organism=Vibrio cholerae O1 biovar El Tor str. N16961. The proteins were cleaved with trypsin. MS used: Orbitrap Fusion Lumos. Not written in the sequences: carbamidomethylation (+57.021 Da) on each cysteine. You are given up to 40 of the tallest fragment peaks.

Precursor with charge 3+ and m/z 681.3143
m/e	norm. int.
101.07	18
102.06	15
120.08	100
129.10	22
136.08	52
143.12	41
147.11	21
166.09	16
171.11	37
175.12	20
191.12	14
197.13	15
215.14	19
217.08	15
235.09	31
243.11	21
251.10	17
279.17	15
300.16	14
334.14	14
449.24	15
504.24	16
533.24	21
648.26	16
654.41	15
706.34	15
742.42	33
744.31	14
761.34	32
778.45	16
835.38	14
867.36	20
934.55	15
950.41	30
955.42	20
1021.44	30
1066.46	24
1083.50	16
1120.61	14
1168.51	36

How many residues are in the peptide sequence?
18 residues in total.

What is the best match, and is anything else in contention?
FDEAANLIFADEEQNTSK
Match confidence: high

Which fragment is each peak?
147.11: y1 +K | 449.24: y4 +NTS | 706.34: y6 +EQ | 835.38: y7 +E | 950.41: y8 +D | 1021.44: y9 +A | 1168.51: y10 +F | 648.26: b6 | 761.34: b7 +L | 129.10: y1-H2O | 334.14: int FAD | 101.07: imm. Q | 102.06: imm. E | 120.08: imm. F

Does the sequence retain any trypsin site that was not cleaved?
No, none.

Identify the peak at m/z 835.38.
The ion observed at m/z 835.38 is y7. It represents the last 7 residues (EEQNTSK), charge 1+.

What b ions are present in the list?
b6 and b7.